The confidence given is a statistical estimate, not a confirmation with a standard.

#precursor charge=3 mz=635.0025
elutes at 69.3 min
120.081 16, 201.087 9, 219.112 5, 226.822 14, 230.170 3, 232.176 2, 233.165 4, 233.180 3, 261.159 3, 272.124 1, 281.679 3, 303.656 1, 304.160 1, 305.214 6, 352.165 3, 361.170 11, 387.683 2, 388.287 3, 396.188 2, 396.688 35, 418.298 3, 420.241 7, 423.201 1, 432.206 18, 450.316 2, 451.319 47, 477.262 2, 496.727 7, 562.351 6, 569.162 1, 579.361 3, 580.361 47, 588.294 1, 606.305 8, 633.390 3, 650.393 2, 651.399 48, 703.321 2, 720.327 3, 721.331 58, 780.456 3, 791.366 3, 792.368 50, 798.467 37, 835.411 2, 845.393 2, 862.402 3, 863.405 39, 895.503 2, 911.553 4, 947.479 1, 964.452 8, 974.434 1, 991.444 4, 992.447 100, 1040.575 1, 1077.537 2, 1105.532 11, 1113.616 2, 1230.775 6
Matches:
1) [TMTpro]-DGEDAAEIFAEK[TMTpro]: 99%
Formula: C71[13C]14H133N15[15N]4O29; Monoisotopic mass: 1901.9868 Da; Bonds covered: 11 of 11; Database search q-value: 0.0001; Protein: Nucleotide-utilizing enzyme (cinA, Q6MNP3); Taxon: Bdellovibrio bacteriovorus; Residues the ladder does not order: none
Peak identities:
120.081 16 "Imm-F", 201.087 9 "internal AE", 219.112 5 "internal FA", 226.822 14 "unassigned", 230.170 3 "unassigned", 232.176 2 "unassigned", 233.165 4 "internal IF-CO", 233.180 3 "unassigned", 261.159 3 "internal IF", 272.124 1 "internal AAE", 281.679 3 "y2-H2O 2+", 303.656 1 "unassigned", 304.160 1 "unassigned", 305.214 6 "tag ion", 352.165 3 "unassigned", 361.170 11 "unassigned", 387.683 2 "unassigned", 388.287 3 "unassigned", 396.188 2 "unassigned", 396.688 35 "unassigned", 418.298 3 "unassigned", 420.241 7 "b1", 423.201 1 "unassigned", 432.206 18 "unassigned", 450.316 2 "unassigned", 451.319 47 "y1", 477.262 2 "b2", 496.727 7 "unassigned", 562.351 6 "y2-H2O", 569.162 1 "unassigned", 579.361 3 "unassigned", 580.361 47 "y2", 588.294 1 "b3-H2O", 606.305 8 "b3", 633.390 3 "y3-H2O", 650.393 2 "unassigned", 651.399 48 "y3", 703.321 2 "b4-H2O", 720.327 3 "unassigned", 721.331 58 "b4", 780.456 3 "y4-H2O", 791.366 3 "unassigned", 792.368 50 "b5", 798.467 37 "y4", 835.411 2 "a6", 845.393 2 "b6-H2O", 862.402 3 "unassigned", 863.405 39 "b6", 895.503 2 "unassigned", 911.553 4 "y5", 947.479 1 "unassigned", 964.452 8 "a7", 974.434 1 "b7-H2O", 991.444 4 "unassigned", 992.447 100 "b7", 1040.575 1 "unassigned", 1077.537 2 "a8", 1105.532 11 "b8", 1113.616 2 "unassigned", 1230.775 6 "unassigned"

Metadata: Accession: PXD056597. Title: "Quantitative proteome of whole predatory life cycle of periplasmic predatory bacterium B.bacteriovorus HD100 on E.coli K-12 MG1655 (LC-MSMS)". Species sampled: Bdellovibrio bacteriovorus HD100. Experimental condition: strain: HD100 and K-12 MG1655; material: cell pellet; genotype: wild type; medium: Ca/HEPES buffer. Proteins were subjected to digestion with trypsin. MS/MS acquired on Orbitrap Fusion Lumos.